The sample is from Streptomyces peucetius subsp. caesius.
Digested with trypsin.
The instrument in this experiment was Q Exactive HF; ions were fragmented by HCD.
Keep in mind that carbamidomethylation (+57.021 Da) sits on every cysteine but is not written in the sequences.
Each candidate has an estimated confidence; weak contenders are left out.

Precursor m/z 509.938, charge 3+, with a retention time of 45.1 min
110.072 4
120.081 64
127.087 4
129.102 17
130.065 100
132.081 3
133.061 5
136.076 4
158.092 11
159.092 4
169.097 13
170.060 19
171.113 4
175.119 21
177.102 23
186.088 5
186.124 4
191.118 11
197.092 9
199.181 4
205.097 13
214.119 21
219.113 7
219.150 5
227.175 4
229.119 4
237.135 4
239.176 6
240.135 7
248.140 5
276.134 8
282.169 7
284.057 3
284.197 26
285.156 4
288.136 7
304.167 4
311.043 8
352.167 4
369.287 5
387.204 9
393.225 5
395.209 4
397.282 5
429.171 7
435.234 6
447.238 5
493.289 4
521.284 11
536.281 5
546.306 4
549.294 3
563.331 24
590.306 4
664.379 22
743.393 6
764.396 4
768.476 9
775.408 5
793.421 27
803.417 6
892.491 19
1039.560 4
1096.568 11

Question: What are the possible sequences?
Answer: VNAFGFVETPYRK, probability 99%

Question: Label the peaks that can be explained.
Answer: 120.081 F immonium; 129.102 y1-H2O; 136.076 Y immonium; 186.124 a2; 197.092 b2-NH3; 214.119 b2; 276.134 int AFG; 282.169 y4²⁺; 285.156 b3; 304.167 int GFV; 352.167 int FGF; 546.306 y4-NH3; 563.331 y4; 664.379 y5; 775.408 y6-H2O; 793.421 y6; 892.491 y7; 1039.560 y8

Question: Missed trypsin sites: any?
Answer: Total missed: 1 (after R12).